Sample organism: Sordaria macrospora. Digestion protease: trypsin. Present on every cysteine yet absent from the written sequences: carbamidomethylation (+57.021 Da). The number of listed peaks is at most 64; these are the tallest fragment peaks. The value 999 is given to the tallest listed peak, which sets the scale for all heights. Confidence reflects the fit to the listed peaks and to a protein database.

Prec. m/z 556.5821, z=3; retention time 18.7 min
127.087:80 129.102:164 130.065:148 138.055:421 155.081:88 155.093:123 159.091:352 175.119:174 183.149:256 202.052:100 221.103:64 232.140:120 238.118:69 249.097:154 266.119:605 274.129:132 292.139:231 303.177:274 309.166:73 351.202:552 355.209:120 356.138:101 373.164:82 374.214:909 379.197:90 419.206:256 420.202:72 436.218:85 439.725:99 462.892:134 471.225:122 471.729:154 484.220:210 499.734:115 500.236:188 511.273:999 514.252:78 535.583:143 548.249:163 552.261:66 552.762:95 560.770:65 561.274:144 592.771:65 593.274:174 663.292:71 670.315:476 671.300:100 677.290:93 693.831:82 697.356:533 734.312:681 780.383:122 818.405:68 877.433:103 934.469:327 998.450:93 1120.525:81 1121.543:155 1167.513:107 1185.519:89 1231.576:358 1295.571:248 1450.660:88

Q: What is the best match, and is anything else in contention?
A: AM[Oxidation]HQWGPM[Oxidation]WHAAGR (0.99)

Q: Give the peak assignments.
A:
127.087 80 unassigned
129.102 164 unassigned
130.065 148 unassigned
138.055 421 unassigned
155.081 88 b2-CH4SO+
155.093 123 unassigned
159.091 352 imm W
175.119 174 y1+
183.149 256 unassigned
202.052 100 unassigned
221.103 64 unassigned
232.140 120 y2+
238.118 69 unassigned
249.097 154 unassigned
266.119 605 unassigned
274.129 132 unassigned
292.139 231 b3-CH4SO+
303.177 274 y3+
309.166 73 unassigned
351.202 552 unassigned
355.209 120 unassigned
356.138 101 b3+
373.164 82 unassigned
374.214 909 y4+
379.197 90 unassigned
419.206 256 unassigned
420.202 72 b4-CH4SO+
436.218 85 unassigned
439.725 99 unassigned
462.892 134 unassigned
471.225 122 y8++
471.729 154 unassigned
484.220 210 unassigned
499.734 115 y9++
500.236 188 unassigned
511.273 999 y5+
514.252 78 unassigned
535.583 143 unassigned
548.249 163 unassigned
552.261 66 unassigned
552.762 95 unassigned
560.770 65 unassigned
561.274 144 unassigned
592.771 65 y10++
593.274 174 unassigned
663.292 71 unassigned
670.315 476 unassigned
671.300 100 unassigned
677.290 93 unassigned
693.831 82 unassigned
697.356 533 y6+
734.312 681 unassigned
780.383 122 unassigned
818.405 68 unassigned
877.433 103 unassigned
934.469 327 y9-CH4SO+
998.450 93 unassigned
1120.525 81 unassigned
1121.543 155 unassigned
1167.513 107 y10-NH3+
1185.519 89 unassigned
1231.576 358 unassigned
1295.571 248 y11-NH3+
1450.660 88 unassigned

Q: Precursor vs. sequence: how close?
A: The m/z calculates to 556.5821, so the error is 0.0 ppm.

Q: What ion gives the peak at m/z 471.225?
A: m/z 471.225 is assigned as y8++, that is, the last 8 residues (PMWHAAGR), charge 2+.

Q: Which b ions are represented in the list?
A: b3.

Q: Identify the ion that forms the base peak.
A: m/z 511.273 corresponds to y5+, i.e. the last 5 residues (HAAGR), charge 1+.